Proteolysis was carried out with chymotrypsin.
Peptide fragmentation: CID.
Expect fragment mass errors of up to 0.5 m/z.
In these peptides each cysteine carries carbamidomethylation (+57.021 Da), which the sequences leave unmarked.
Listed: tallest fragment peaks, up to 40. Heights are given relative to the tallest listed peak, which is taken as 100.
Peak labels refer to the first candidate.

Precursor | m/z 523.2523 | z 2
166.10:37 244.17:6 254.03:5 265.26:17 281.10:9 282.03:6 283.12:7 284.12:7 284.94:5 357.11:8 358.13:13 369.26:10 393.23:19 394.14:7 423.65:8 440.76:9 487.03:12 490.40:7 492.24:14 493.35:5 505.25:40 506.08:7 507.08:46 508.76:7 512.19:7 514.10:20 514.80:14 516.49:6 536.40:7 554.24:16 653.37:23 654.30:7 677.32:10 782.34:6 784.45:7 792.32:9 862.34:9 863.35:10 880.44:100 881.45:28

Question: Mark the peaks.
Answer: 166.10 = y1, 254.03 = b3, 265.26 = y2, 369.26 = b4, 393.23 = y3, 394.14 = y3 isotope, 492.24 = y4, 493.35 = y4 isotope, 514.10 = precursor-H2O++, 536.40 = b6-H2O, 554.24 = b6, 653.37 = b7, 654.30 = b7 isotope, 677.32 = y6, 792.32 = y7, 862.34 = b9-H2O, 863.35 = y8, 880.44 = b9, 881.45 = b9 isotope

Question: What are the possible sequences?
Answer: (pyro)-QAADGQVQVF, secure, 99%